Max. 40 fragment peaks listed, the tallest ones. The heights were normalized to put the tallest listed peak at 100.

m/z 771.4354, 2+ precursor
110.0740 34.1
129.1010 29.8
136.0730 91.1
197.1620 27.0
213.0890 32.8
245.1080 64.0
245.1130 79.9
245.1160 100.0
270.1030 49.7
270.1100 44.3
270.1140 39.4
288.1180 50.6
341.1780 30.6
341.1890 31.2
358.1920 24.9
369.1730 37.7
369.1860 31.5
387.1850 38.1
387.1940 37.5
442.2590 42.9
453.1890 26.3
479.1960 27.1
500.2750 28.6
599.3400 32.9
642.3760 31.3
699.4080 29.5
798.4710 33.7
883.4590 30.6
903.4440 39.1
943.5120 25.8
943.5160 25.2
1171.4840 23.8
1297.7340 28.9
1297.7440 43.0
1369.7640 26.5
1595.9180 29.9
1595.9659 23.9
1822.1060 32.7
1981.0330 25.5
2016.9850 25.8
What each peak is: [(245.1130, "y2+"), (358.1920, "y3+"), (943.5120, "y9+"), (288.1180, "b3+"), (387.1850, "b4+"), (500.2750, "b5+"), (599.3400, "b6+"), (1297.7340, "b13+"), (270.1100, "b3-H2O+"), (369.1730, "b4-H2O+"), (442.2590, "int. KAEL")]
First choice: ADTVIVGTVKAELPE
Estimated confidence: 90%
Cleavages seen: 6 of 14
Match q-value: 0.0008
Protein: Tumor necrosis factor receptor superfamily member 8 (TNFRSF8, P28908)
Protein positions: 522-536

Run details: The analysed material came from Homo sapiens. Which protease was used? None; the peptides were measured undigested. Source instrument: TripleTOF 5600.